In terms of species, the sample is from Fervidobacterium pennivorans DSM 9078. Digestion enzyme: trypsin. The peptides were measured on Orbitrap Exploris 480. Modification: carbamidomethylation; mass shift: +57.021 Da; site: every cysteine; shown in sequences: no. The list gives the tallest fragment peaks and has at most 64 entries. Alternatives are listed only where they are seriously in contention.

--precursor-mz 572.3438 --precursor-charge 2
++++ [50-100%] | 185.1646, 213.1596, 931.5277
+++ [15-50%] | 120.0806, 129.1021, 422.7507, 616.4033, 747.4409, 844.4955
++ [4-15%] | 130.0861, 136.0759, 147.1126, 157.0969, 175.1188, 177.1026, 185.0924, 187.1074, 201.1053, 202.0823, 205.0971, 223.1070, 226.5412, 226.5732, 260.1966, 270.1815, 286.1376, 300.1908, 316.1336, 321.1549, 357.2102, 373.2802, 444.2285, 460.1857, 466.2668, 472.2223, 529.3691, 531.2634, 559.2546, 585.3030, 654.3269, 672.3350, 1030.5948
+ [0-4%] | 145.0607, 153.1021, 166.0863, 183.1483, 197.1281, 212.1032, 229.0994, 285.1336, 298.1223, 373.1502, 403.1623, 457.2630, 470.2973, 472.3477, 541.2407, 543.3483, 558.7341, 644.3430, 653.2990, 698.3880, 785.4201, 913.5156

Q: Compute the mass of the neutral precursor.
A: First m/z − 1.00728, then × 2: 1142.673 Da.

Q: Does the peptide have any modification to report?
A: No, nothing to report.

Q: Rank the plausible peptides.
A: IVSPMSGVILK 0.99

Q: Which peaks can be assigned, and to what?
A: 129.1021 is y_1-H2O, 130.0861 is y_1-NH3, 145.0607 is internal SG, 147.1126 is y_1, 157.0969 is internal GV, 185.0924 is internal SP, 185.1646 is a_2, 187.1074 is internal VS, 201.1053 is internal PM-CO, 213.1596 is b_2, 229.0994 is internal PM, 260.1966 is y_2, 270.1815 is internal GVI, 298.1223 is internal SPM-H2O, 300.1908 is b_3, 316.1336 is internal SPM, 357.2102 is internal SGVI, 373.1502 is internal PMSG, 373.2802 is y_3, 403.1623 is internal SPMS, 422.7507 is y_8^2+, 457.2630 is y_9-H2O^2+, 466.2668 is y_9^2+, 472.2223 is internal PMSGV, 472.3477 is y_4, 529.3691 is y_5, 585.3030 is internal PMSGVI, 616.4033 is y_6, 644.3430 is a_7, 654.3269 is b_7-H2O, 672.3350 is b_7, 747.4409 is y_7, 844.4955 is y_8, 913.5156 is y_9-H2O, 931.5277 is y_9, 1030.5948 is y_10

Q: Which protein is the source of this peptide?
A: Acetyl/propionyl-CoA carboxylase, alpha subunit (Ferpe_1624, H9UDU0), residues 77 to 87.

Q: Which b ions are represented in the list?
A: b2, b3 and b7.